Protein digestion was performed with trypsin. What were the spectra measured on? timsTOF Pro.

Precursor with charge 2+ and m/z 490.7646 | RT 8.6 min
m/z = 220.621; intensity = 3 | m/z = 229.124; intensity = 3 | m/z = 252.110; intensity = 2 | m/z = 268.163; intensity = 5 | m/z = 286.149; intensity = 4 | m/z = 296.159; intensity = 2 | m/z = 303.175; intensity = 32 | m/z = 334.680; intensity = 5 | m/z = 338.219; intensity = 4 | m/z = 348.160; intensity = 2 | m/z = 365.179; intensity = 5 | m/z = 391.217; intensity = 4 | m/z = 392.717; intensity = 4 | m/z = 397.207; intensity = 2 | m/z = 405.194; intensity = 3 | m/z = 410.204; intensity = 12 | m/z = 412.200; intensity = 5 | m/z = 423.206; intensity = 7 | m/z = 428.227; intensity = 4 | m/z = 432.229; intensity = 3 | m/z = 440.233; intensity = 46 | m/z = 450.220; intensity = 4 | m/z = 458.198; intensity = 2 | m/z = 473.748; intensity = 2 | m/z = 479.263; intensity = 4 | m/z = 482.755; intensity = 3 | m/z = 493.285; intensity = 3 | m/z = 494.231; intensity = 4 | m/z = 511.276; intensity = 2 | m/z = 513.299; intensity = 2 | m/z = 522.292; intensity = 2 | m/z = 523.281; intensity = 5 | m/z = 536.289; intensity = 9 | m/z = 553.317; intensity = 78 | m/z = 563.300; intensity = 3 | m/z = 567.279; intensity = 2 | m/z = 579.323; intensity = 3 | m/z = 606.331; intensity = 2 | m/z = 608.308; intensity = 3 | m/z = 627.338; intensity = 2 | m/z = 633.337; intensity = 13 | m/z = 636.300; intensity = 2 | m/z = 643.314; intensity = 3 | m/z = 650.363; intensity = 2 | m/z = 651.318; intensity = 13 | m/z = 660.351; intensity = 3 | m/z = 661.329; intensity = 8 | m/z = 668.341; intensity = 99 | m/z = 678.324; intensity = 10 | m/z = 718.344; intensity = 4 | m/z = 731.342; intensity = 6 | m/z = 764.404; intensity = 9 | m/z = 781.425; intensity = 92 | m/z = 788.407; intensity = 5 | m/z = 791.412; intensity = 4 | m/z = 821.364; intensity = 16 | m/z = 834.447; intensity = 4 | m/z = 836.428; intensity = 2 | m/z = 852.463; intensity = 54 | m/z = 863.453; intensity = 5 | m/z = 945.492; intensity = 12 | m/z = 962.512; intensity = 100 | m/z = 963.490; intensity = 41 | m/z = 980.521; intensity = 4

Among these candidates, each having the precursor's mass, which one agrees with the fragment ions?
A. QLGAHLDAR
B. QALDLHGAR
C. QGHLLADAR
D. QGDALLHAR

Option B, QALDLHGAR. How many b and y ions does each candidate match? 1 for A, 9 for B, 1 for C and 1 for D.

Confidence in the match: very high, 99%
Peak assignments: 303.175: y3, 440.233: y4, 220.621: y4++, 553.317: y5, 668.341: y6, 334.680: y6++, 781.425: y7, 391.217: y7++, 852.463: y8, 286.149: y3-NH3, 423.206: y4-NH3, 536.289: y5-NH3, 651.318: y6-NH3, 764.404: y7-NH3, 834.447: y8-H2O, 296.159: b3-NH3, 410.204: b4-H2O, 523.281: b5-H2O, 661.329: b6-NH3, 718.344: b7-NH3, 788.407: b8-H2O, 980.521: p